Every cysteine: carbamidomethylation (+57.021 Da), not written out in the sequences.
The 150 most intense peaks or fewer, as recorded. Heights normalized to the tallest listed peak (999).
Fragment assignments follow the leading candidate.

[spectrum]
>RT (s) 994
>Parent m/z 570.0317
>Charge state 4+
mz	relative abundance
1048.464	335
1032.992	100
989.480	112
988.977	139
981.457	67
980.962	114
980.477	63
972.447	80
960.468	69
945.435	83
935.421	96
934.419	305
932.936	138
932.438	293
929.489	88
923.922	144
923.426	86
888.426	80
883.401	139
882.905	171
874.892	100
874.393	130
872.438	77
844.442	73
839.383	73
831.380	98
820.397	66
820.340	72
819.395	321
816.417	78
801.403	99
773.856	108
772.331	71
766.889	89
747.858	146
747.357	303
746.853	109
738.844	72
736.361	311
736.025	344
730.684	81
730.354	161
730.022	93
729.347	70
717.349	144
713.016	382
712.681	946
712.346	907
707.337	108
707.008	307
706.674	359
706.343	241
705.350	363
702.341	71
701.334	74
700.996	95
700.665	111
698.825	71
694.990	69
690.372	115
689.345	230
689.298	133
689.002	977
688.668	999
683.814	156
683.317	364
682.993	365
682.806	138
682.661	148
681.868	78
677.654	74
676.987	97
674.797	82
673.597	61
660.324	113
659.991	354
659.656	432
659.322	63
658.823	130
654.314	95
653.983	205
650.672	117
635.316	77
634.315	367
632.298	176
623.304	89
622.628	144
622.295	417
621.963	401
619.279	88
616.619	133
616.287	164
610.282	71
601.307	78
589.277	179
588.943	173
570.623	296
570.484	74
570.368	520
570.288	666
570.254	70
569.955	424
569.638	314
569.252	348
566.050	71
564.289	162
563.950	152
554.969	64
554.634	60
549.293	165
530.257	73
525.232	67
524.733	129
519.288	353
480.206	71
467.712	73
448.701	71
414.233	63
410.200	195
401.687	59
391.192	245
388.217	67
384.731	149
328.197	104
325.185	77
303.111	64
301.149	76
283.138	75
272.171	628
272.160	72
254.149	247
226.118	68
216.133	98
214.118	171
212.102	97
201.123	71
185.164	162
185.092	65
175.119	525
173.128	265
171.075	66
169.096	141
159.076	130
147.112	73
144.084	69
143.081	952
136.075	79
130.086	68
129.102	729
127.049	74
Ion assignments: b(2)+ at 143.081 | b(2)+ iso1 at 144.084 | int AS at 159.076 | int SL-CO at 173.128 | y(1)+ at 175.119 | int SL at 201.123 | b(3)+ at 214.118 | int SK at 216.133 | int ASL-H2O at 254.149 | int ASL at 272.160 | b(4)-H2O+ at 283.138 | b(4)+ at 301.149 | y(3)+ at 391.192 | y(7)-NH3++ at 401.687 | y(7)++ at 410.200 | b(5)+ at 414.233 | y(8)++ at 467.712 | y(4)+ at 519.288 | y(9)++ at 524.733 | y(9)++ iso1 at 525.232 | y(15)+++ at 588.943 | y(15)+++ iso1 at 589.277 | y(16)+++ at 621.963 | y(16)+++ iso1 at 622.295 | y(16)+++ iso2 at 622.628 | y(11)++ at 632.298 | y(5)+ at 634.315 | y(5)+ iso1 at 635.316 | y(17)+++ at 659.656 | y(17)+++ iso1 at 659.991 | y(17)+++ iso2 at 660.324 | y(18)+++ at 688.668 | y(18)+++ iso1 at 689.002 | y(6)+ at 705.350 | y(19)+++ at 712.346 | y(19)+++ iso1 at 712.681 | y(19)+++ iso2 at 713.016 | y(20)+++ at 736.025 | y(20)+++ iso1 at 736.361 | y(7)+ at 819.395 | y(7)+ iso1 at 820.397 | y(14)++ at 839.383 | y(15)-NH3++ at 874.393 | y(15)-NH3++ iso1 at 874.892 | y(15)++ at 882.905 | y(15)++ iso1 at 883.401 | y(16)-H2O++ at 923.426 | y(16)-NH3++ at 923.922 | y(16)++ at 932.438 | y(16)++ iso1 at 932.936 | y(8)+ at 934.419 | y(8)+ iso1 at 935.421 | y(17)-NH3++ at 980.477 | y(17)++ at 988.977 | y(17)++ iso1 at 989.480 | y(9)+ at 1048.464
Sequence: AAASLVSREESKNDNADKTDR (prob. 99%)
Formula: C90H153N31O38
Intensity explained: 52%
Bond coverage: 16 of 20
From protein: Ral GTPase-activating protein subunit alpha-1 (RALGAPA1, Q6GYQ0)
Residues: 339-359
Taxon: Homo sapiens
Measured neutral mass: 2276.098 Da

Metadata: The sample was obtained from Homo sapiens. The digest was prepared with trypsin. The method of fragmentation was HCD.